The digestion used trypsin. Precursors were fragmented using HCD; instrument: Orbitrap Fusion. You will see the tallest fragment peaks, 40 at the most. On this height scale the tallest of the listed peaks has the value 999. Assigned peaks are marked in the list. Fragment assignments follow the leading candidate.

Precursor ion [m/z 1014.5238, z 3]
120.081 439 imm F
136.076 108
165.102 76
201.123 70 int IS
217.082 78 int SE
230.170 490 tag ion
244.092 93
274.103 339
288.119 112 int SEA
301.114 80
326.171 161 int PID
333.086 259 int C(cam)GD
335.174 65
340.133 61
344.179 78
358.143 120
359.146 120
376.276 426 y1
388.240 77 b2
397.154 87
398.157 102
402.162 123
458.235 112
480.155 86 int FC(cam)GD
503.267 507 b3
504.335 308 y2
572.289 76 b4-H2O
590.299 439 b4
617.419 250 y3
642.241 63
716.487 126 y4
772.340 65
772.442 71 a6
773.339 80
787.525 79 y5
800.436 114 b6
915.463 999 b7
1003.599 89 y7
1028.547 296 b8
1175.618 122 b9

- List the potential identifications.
  (tmt)-ASDSPIDLFC(cam)GDFVGDISEAVIQK(tmt) 99%

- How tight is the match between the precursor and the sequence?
  The mass error is +0.9 ppm, as the calculated m/z is 1014.5229.

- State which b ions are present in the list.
  b2, b3, b4, b6, b7, b8 and b9.

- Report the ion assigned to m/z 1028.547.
  That's b8 at m/z 1028.547, in other words the first 8 residues (ASDSPIDL), charge 1+.

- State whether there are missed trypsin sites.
  There are none.